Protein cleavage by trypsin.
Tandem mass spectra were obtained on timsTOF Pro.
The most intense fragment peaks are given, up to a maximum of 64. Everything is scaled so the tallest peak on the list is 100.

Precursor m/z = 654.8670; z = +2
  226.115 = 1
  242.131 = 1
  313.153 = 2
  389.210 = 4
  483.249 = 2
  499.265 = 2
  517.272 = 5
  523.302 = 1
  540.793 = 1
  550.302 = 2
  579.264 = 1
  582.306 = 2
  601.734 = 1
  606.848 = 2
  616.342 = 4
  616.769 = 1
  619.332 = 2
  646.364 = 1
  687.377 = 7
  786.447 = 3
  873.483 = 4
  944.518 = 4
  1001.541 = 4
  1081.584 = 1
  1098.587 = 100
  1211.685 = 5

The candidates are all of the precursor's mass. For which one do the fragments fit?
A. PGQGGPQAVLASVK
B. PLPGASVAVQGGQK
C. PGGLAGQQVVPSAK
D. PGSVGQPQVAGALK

B, sequence PLPGASVAVQGGQK.

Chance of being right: 0.99
Peaks accounted for:
- y4, 389.210
- y5, 517.272
- y6, 616.342
- y7, 687.377
- y8, 786.447
- y9, 873.483
- y10, 944.518
- y11, 1001.541
- y12, 1098.587
- y13, 1211.685
- y12-NH3, 1081.584
- y12-H2O(2+), 540.793
- precursor-NH3(2+), 646.364
- internal-PGAS, 313.153